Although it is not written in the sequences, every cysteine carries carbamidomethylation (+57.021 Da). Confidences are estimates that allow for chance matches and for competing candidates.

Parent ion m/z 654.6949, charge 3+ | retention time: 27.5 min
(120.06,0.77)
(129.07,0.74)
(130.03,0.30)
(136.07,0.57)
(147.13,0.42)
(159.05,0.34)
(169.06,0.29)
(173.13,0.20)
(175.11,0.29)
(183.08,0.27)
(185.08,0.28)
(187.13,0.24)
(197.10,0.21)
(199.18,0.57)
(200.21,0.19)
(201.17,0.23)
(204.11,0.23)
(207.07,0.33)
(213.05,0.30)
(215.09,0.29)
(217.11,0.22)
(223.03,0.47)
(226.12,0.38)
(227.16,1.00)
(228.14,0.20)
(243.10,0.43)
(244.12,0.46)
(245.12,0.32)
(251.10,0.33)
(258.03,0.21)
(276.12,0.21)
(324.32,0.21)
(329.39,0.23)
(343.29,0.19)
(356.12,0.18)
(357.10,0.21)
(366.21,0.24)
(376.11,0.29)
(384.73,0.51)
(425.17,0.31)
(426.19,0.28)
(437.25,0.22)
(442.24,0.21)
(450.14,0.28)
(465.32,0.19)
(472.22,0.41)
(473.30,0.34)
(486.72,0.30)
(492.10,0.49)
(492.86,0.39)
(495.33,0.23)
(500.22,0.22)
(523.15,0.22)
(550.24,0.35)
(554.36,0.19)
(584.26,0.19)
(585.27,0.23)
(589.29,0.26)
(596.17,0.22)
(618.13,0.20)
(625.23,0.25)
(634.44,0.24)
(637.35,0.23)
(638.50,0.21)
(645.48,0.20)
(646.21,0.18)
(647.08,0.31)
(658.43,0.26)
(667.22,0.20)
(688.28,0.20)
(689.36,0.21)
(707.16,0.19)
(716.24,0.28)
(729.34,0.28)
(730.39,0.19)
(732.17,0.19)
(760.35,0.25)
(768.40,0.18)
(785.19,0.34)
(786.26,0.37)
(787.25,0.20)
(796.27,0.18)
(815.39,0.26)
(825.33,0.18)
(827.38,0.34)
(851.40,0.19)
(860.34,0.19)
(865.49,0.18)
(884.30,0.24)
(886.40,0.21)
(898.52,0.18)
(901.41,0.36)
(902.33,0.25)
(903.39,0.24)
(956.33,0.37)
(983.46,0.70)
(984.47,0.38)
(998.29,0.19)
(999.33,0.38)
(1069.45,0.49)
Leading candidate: VHSILPLETATAAWPVEK
Posterior probability: 99%
Modified residues: none | Precursor mass error: +0.3 ppm | Matched intensity: 16% | Bonds covered: 8 of 17 | Taxon: Drosophila melanogaster | Residues whose order the peaks leave open: V1-I4, P6-L7, E8-A10, T11-A12, A13-W14, P15-V16
Fragment assignments: 129.07 y(1)-H2O, 147.13 y(1), 159.05 imm W, 276.12 y(2), 324.32 b(6) 2+ or b(3), 437.25 b(4), 472.22 y(4), 486.72 y(9) 2+ or b(9)-H2O 2+, 550.24 b(5), 658.43 y(5) or y(12) 2+, 707.16 y(13) 2+, 729.34 y(6), 760.35 b(7), 901.41 y(8), 902.33 y(8) M+1

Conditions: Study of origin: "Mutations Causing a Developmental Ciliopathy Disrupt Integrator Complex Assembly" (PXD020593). Organisms in this study: Drosophila melanogaster and Homo sapiens. Sample conditions: strain: S2. Cleavage enzyme: trypsin. Source instrument: Orbitrap Fusion. Low-resolution MS/MS; allow 0.5 m/z on fragment masses.